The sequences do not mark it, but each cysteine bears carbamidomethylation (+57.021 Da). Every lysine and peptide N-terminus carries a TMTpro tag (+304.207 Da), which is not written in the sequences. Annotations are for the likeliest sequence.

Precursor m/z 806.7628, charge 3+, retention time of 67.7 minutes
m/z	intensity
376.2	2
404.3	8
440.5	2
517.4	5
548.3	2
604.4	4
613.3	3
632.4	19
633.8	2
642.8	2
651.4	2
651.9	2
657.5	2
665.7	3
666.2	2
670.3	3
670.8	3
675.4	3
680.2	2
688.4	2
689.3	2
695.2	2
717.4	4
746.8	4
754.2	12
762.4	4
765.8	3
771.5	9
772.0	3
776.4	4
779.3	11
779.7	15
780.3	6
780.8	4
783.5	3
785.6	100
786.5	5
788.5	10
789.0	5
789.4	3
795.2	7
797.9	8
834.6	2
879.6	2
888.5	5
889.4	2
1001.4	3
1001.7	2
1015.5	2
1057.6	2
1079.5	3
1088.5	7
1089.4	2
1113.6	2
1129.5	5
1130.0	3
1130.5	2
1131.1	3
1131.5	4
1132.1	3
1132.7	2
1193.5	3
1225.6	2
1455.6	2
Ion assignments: y8 888.5 | y9 1001.7 | y10 1088.5 | y11 1225.6 | y11++ 613.3 | y13++ 670.3 | b1 404.3 | b4 675.4 | b8 1079.5 | b10 1193.5 | b11++ 665.7 | b18++ 1015.5 | y8 iso1 889.4 | y10 iso1 1089.4
Call: VASLM(ox)GAEGGHSINNSLATLR
Chance of being right: 90%
Next best: -
Chemical formula: C95[13C]7H173N29[15N]2O34S
Calculated mass: 2417.2657 Da
Mass error: +0.3 ppm
Backbone bonds with an ion: 8 of 20
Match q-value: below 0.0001
Protein match: Putative dipeptidase (KY5_3220c, A0A291Q9J8)
Protein positions: 118-138
Observed mass: 2417.267 Da
Order not shown by the fragments: A2-L4, M5-E8, N14-A18, T19-R21

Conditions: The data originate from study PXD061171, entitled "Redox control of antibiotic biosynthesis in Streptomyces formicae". The biological source of the sample is Streptomyces formicae. Digestion enzyme: trypsin. Fragment spectra were generated by CID and measured on Orbitrap Eclipse. MS2 resolution: low (0.5 m/z tolerance).